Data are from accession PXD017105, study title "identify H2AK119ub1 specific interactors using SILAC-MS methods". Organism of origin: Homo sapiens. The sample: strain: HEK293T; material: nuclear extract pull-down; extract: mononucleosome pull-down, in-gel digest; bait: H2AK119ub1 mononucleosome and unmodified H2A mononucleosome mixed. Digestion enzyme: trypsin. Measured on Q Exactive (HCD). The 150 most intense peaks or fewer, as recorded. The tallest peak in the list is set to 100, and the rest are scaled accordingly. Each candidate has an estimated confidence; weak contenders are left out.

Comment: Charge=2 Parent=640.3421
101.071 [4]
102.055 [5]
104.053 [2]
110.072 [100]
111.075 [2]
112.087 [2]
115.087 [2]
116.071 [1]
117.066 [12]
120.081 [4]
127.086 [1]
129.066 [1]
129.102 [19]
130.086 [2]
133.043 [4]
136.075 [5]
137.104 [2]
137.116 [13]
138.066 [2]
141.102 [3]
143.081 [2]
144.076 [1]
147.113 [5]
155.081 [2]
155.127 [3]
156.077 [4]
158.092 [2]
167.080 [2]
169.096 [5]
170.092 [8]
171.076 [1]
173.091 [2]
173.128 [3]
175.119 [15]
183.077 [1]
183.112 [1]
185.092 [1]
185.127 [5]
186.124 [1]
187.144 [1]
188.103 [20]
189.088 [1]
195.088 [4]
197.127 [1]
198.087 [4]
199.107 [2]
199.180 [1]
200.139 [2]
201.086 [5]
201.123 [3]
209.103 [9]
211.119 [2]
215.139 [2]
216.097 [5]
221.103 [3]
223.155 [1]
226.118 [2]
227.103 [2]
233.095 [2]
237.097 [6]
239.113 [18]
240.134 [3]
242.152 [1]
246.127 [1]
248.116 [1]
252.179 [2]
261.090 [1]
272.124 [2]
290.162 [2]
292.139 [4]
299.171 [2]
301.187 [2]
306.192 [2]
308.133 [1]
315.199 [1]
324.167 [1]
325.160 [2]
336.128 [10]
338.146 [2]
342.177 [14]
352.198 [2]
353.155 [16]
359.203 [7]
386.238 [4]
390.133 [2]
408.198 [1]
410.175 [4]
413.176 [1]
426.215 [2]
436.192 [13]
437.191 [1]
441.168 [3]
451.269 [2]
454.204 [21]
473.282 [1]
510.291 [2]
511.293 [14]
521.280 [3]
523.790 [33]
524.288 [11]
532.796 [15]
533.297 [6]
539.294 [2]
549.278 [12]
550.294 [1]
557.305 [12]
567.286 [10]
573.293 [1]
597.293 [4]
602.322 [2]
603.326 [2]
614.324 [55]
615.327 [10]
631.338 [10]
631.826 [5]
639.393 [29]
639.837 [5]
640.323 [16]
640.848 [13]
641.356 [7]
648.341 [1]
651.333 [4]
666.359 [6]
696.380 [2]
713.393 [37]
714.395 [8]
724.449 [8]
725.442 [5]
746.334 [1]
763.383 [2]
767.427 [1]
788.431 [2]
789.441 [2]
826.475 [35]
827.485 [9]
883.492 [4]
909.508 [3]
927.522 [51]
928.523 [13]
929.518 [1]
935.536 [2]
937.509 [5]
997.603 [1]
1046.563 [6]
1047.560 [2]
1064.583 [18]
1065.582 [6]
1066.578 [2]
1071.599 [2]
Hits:
* (+57.02)-SAHTLVGPTPSR (leaning, 75%)
Fragment annotation: immonium H (110.072), immonium H iso1 (111.075), immonium R-NH3 (112.087), a1 (117.066), int(GP-CO) (127.086), int(GP) (155.081), y1-NH3 (158.092), int(PS-H2O) (167.080), y1 (175.119), int(PS) (185.092), int(TL-CO) (187.144), a2 (188.103), int(TL-H2O) (197.127), b2-H2O (198.087), int(PT) (199.107), int(AH) (209.103), int(HT-CO) (211.119), int(TL) (215.139), b2 (216.097), int(HT-H2O) (221.103), int(HT) (239.113), a3 (325.160), y3-NH3 (342.177), int(HTL) (352.198), b3 (353.155), y3 (359.203), b4-H2O (436.192), b4-H2O iso1 (437.191), b4 (454.204), y10-H2O++ (523.790), y10-H2O++ iso1 (524.288), y10++ (532.796), y10++ iso1 (533.297), y5-H2O (539.294), b5-H2O (549.278), y5 (557.305), b5 (567.286), y6-NH3 (597.293), y6 (614.324), y6 iso1 (615.327), precursor-H2O++ (631.338), precursor-NH3++ (631.826), b6-H2O (648.341), b6 (666.359), y7 (713.393), y7 iso1 (714.395), y8 (826.475), y8 iso1 (827.485), y9-H2O (909.508), y9 (927.522), y9 iso1 (928.523), y9 iso2 (929.518), y10-H2O (1046.563), y10-H2O iso1 (1047.560), y10 (1064.583), y10 iso1 (1065.582), y10 iso2 (1066.578)